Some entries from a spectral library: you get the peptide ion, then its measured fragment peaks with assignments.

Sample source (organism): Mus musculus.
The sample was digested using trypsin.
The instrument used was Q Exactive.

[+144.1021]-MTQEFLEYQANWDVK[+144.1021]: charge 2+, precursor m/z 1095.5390
110.071 51
120.081 91 F immonium
126.055 41
130.065 36
136.076 112 Y immonium
138.055 126
145.109 325 tag ion
159.092 89 W immonium
175.119 52
178.212 30
181.097 34
204.087 43
228.183 79
230.113 87 internal-TQ
243.134 37 internal-LE
246.194 33
248.155 79 a1
258.109 29 internal-QE
276.149 260 b1
291.215 708 y1
292.129 83 internal-YQ
301.130 42 internal-NW
301.200 29
302.113 37 internal-WD
359.156 59 internal-TQE
359.187 56 b2-H2O
377.197 134 b2
390.203 29 internal-EFL
390.283 999 y2
394.225 67
400.268 29
403.160 39
405.175 35 internal-QEF
416.157 43 internal-NWD
433.234 45
459.251 32
461.229 129
477.199 37
477.261 106 a3
487.247 59 b3-H2O
501.235 31
505.257 330 b3
505.311 230 y3
606.302 120 a4
616.288 49 b4-H2O
633.300 37
634.299 770 b4
691.389 162 y4
703.341 79
736.348 36
753.374 138 a5
763.356 47 b5-H2O
764.339 34 b5-NH3
781.367 494 b5
805.432 128 y5
850.415 44
876.466 143 y6
894.450 146 b6
946.490 54
987.498 44 y7-NH3
1004.529 54 y7
1023.491 177 b7
1167.595 50 y8
1186.550 37 b8
Estimated confidence: firm, 99%

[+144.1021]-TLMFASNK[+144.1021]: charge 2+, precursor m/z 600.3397
110.071 82
120.081 55 F immonium
145.108 513 tag ion
159.092 35
163.119 97
175.119 44
187.144 47
202.130 46
215.139 100
217.137 34 internal-LM-CO
218.162 559 a1
219.113 38 internal-FA
228.146 78
228.183 209
245.132 53 internal-LM
246.157 729 b1
251.121 70 internal-MF-CO
279.116 54 internal-MF
291.215 662 y1
301.199 36
315.215 64
331.247 115 a2
341.231 71 b2-H2O
346.180 59
350.153 37 internal-MFA
359.241 796 b2
371.204 33
388.232 130 y2-NH3
388.267 37
392.200 36 internal-LMF
405.258 533 y2
414.284 70
430.305 43
462.287 328 a3
474.280 112 y3-H2O
475.262 66 y3-NH3
490.282 637 b3
492.290 999 y3
501.343 66
545.317 95 y4-H2O
546.302 63 y4-NH3
563.328 969 y4
591.335 71 precursor-H2O²⁺
591.829 57 precursor-NH3²⁺
609.356 179 a4
637.351 256 b4
665.373 31
692.386 71 y5-H2O
693.371 100 y5-NH3
708.388 133 b5
710.396 970 y5
777.411 32 b6-H2O
795.421 35 b6
823.425 49 y6-H2O
824.413 79 y6-NH3
841.437 637 y6
936.510 33 y7-H2O
937.498 55 y7-NH3
954.521 387 y7
1011.546 41
1037.557 100
1038.549 111
1054.563 51
1055.569 728
Estimated confidence: firm, 99%

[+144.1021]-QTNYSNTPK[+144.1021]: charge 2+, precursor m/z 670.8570
110.071 75
126.055 77
136.075 91 Y immonium
138.055 169
145.109 537 tag ion
150.077 60
158.092 58
161.104 63
163.119 97
169.133 243
175.119 554
186.076 71
197.128 166
202.082 237
214.155 68
216.098 58
228.182 225
245.173 56 a1
256.129 60
257.160 194
271.141 59
273.168 227 b1
274.187 71 y1-NH3
291.215 554 y1
296.196 102
299.134 231
301.199 90
370.207 173
380.191 64
388.268 999 y2
392.262 56
398.203 295
402.246 202
405.257 65
419.273 143
445.285 81
453.282 435
470.307 187
479.995 56
488.260 189 b3
489.316 65 y3
490.281 94
494.275 77
497.269 74
567.324 86
599.318 153
615.392 223
622.370 314
623.326 125 a4
641.371 56
642.357 77
651.322 101 b4
653.376 97
654.360 90
662.347 69 precursor-NH3²⁺
690.392 121 y5
725.383 72
852.393 67 b6
909.426 67
1099.629 63
1180.589 59
1195.673 63
1196.599 81
1317.878 63
Estimated confidence: firm, 99%

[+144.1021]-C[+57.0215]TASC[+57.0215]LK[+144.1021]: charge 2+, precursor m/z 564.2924
110.071 122
120.080 41
133.043 38 C(cam) immonium
145.109 318 tag ion
158.092 54
163.118 125
175.119 211
204.146 71
228.182 85
232.141 93
246.193 28
248.069 32 internal-SC[+57.0215]
266.079 30
272.135 43
277.145 284 a1
289.160 45
291.215 686 y1
294.072 29
305.140 244 b1
315.178 32
333.187 48
378.192 41 a2
378.246 28
388.175 29 b2-H2O
390.209 92
404.299 254 y2
406.188 89 b2
420.152 32 internal-TASC[+57.0215]
431.235 33
433.198 45
449.228 45 a3
452.262 30
477.224 129 b3
480.257 29
500.283 154
518.787 36
519.251 81
542.277 48
546.246 87 b4-H2O
547.303 32 y3-NH3
555.287 33 precursor-H2O²⁺
555.787 34 precursor-H2O²⁺+i
582.337 42
609.299 65
615.265 33
633.278 51
648.293 63
651.362 315 y4
696.291 39 a5
697.360 30
706.275 54 b5-H2O
722.400 217 y5
724.284 53 b5
746.360 48
795.366 69
805.434 44 y6-H2O
823.448 311 y6
855.380 37
896.412 123
939.418 35
965.455 68
966.454 89
983.469 999
985.456 33
Estimated confidence: firm, 98%